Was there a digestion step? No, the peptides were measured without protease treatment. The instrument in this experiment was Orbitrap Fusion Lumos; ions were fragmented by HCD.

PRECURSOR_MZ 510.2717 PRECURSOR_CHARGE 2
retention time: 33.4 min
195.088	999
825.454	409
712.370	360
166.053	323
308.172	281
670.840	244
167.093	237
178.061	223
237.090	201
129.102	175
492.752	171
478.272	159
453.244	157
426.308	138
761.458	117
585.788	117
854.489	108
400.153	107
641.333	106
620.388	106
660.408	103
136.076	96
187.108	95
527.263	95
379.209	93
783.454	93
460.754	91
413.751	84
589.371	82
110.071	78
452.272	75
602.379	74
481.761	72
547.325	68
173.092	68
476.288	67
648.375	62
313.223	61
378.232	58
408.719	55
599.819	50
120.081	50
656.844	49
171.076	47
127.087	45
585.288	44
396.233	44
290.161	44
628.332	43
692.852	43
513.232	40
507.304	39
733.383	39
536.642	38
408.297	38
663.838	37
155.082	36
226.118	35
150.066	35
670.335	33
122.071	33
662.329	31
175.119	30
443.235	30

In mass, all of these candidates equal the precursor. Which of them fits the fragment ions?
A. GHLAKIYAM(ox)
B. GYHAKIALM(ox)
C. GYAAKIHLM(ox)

Chosen: A (GHLAKIYAM(ox)).

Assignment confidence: 99%
Peak annotations: 166.053 -> y1, 237.090 -> y2, 400.153 -> y3, 513.232 -> y4, 641.333 -> y5, 712.370 -> y6, 825.454 -> y7, 481.761 -> y8(2+), 195.088 -> b2, 308.172 -> b3, 379.209 -> b4, 507.304 -> b5, 620.388 -> b6, 783.454 -> b7, 854.489 -> b8, 173.092 -> y2-CH4SO, 648.375 -> y6-CH4SO, 761.458 -> y7-CH4SO, 290.161 -> b3-H2O, 602.379 -> b6-H2O, 167.093 -> a2, 478.272 -> precursor-CH4SO(2+), 313.223 -> int LAK, 426.308 -> int LAKI, 476.288 -> int AKIY, 110.071 -> imm. H, 136.076 -> imm. Y